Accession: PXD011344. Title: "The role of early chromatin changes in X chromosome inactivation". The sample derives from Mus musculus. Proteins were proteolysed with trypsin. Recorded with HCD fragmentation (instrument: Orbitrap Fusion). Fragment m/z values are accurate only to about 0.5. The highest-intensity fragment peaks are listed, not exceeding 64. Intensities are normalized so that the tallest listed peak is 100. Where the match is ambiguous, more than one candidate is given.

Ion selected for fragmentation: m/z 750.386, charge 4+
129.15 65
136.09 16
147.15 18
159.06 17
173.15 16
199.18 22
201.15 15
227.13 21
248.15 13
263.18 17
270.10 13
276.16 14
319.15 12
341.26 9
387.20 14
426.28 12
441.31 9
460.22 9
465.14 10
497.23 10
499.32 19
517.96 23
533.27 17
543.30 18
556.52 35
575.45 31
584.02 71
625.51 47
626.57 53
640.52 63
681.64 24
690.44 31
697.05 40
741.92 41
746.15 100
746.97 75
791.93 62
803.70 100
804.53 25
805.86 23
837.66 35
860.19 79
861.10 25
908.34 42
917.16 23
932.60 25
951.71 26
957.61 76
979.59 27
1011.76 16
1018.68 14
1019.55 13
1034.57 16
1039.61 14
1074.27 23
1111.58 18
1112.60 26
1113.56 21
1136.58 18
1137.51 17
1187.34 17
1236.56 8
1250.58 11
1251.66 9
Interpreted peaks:
- 803.70: y14++
- 860.19: y15++
- 957.61: y25+++
- 584.02: b10++
- 129.15: y1-H2O
- 640.52: b11++
- 791.93: y21+++
- 625.51: b5
- 908.34: y24+++
- 697.05: b12++
- 837.66: y22+++
- 690.44: y12++
- 575.45: y10++
- 1074.27: y19++
- 517.96: y9++ or b9-H2O++
- 147.15: y1
- 1187.34: y21++
- 136.09: Y immonium
- 1034.57: y9
- 276.16: b2
- 248.15: y2
- 319.15: y3
- 426.28: b7++
- 1250.58: y11
- 1251.66: y11 isotope
Proposed sequence: KFVIHPESNNLIIIETDHNAYTEATK selected as M+1
Assignment confidence: probable
Formula: C134H209N35O43
Calculated monoisotopic mass: 2996.5244 Da
Matched intensity: 51%
Cleavages seen: 15 of 25